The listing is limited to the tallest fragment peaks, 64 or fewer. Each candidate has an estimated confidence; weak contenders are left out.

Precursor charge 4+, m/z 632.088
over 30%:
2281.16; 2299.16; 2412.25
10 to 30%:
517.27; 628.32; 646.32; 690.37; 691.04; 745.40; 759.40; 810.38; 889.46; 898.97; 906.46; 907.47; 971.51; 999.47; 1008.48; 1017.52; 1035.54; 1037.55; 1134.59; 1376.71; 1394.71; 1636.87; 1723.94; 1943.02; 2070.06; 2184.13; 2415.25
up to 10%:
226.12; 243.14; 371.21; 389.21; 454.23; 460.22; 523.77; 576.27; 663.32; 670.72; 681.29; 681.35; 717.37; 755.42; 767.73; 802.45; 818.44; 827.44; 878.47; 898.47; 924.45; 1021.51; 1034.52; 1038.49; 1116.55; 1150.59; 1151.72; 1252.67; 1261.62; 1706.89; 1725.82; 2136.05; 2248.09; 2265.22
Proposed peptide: LLN[+0.9840]NKFASFIDKVQFLEQQNK
Match probability: 50%
Competing matches: LLNN[+0.9840]KFASFIDKVQFLEQQNK (45%)
Marked peaks under the best match: y3 at 389.21, y4 at 517.27, y5 at 646.32, y6 at 759.40, y7 at 906.46, y8 at 1034.52, y11 at 1376.71, y12²⁺ at 745.40, y13 at 1636.87, y16²⁺ at 971.51, y17 at 2070.06, y17²⁺ at 1035.54, y18 at 2184.13, y19 at 2299.16, y20 at 2412.25, b7 at 802.45, b8 at 889.46, b19 at 2265.22, y8-NH3 at 1017.52, y14-NH3 at 1706.89, y19-H2O at 2281.16

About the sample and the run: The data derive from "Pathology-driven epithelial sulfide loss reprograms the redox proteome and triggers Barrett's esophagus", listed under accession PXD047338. The specimen is from Homo sapiens. The study examines protein persulfidation and total proteome changes in esophageal epithelium across healthy squamous, reflux-exposed (GERD) and metaplastic (Barrett's esophagus) tissue from patients. Experimental models altering hydrogen sulfide levels are also used. Recorded for this sample: material: esophageal biopsy. Digestion protease: trypsin. What were the spectra measured on? timsTOF Pro 2.